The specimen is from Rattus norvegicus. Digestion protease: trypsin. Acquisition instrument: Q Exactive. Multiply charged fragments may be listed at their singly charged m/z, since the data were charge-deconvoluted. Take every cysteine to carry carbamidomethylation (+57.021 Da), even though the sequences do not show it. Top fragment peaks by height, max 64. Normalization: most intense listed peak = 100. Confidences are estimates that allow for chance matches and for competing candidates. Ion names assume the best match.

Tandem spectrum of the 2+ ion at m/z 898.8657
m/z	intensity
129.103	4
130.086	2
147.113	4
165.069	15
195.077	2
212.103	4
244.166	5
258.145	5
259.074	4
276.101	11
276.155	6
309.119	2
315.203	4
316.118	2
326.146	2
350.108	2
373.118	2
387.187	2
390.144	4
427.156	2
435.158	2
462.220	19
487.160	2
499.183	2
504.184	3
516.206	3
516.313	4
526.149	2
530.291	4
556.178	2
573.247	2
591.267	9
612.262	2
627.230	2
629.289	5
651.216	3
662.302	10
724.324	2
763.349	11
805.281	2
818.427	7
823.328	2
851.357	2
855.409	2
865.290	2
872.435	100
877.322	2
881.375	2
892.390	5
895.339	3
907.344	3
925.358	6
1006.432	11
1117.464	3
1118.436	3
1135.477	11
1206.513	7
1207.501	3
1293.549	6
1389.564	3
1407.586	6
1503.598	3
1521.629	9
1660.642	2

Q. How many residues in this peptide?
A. Peptide length = 16 residues.

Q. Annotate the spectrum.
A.
| m/z | ion |
|---|---|
| 147.11 | y1 +K |
| 276.16 | y2 +E |
| 462.22 | y4 +GE |
| 591.27 | y5 +E |
| 662.30 | y6 +A |
| 763.35 | y7 +T |
| 892.39 | y8 +E |
| 1006.43 | y9 +N |
| 1135.48 | y10 +E |
| 1206.51 | y11 +A |
| 1293.55 | y12 +S |
| 1407.59 | y13 +N |
| 1521.63 | y14 +N |
| 276.10 | b2 +M[+15.9949]Q |
| 390.14 | b3 +N |
| 504.18 | b4 +N |
| 129.10 | y1-H2O |
| 130.09 | y1-NH3 |
| 258.15 | y2-H2O |
| 387.19 | y3-H2O |
| 573.25 | y5-H2O |
| 1117.46 | y10-H2O |
| 1389.56 | y13-H2O |
| 212.10 | b2-CH4SO |
| 259.07 | b2-NH3 |
| 326.15 | b3-CH4SO |
| 373.12 | b3-NH3 |
| 487.16 | b4-NH3 |

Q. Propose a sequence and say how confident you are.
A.
1. M[+15.9949]QNNSAENETAEGEEK (99%)

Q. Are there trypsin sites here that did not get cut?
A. It has none.

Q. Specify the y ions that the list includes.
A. y1, y2, y4, y5, y6, y7, y8, y9, y10, y11, y12, y13 and y14.

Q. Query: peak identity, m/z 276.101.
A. m/z 276.101 is due to b2, that is, the first 2 residues (MQ), charge 1+.

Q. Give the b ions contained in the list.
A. b2, b3 and b4.